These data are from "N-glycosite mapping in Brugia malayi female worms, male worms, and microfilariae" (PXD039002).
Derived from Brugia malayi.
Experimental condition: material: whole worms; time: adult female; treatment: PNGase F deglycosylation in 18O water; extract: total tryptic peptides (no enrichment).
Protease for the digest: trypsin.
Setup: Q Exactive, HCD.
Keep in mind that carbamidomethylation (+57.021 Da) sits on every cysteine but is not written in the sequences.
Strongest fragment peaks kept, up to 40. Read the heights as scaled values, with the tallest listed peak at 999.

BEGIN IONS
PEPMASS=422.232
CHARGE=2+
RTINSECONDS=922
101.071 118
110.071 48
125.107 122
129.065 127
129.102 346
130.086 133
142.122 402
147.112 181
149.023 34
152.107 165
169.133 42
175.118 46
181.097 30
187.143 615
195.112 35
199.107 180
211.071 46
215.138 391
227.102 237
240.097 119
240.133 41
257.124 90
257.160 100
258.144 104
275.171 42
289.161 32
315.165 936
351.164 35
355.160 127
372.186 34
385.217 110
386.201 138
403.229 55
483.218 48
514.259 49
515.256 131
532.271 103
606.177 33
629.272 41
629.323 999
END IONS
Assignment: LTPEQQK
Confidence: 75%
Lower-ranked matches: ITPEQQK (20%)
I/L variants: identical fragment masses.
Precursor neutral mass: 842.449 Da
Interpreted peaks (top candidate):
629.323  y5
315.165  y5 2+
187.143  a2
215.138  b2
129.102  y1-H2O
227.102  int. PE
147.112  y1
199.107  int. TP
386.201  y3-NH3
130.086  y1-NH3
355.160  int. PEQ
101.071  Q immonium
385.217  y3-H2O
258.144  y2-NH3
532.271  y4
257.160  y2-H2O
257.124  int. QQ
403.229  y3
514.259  y4-H2O
483.218  int. PEQQ
275.171  y2
181.097  int. TP-H2O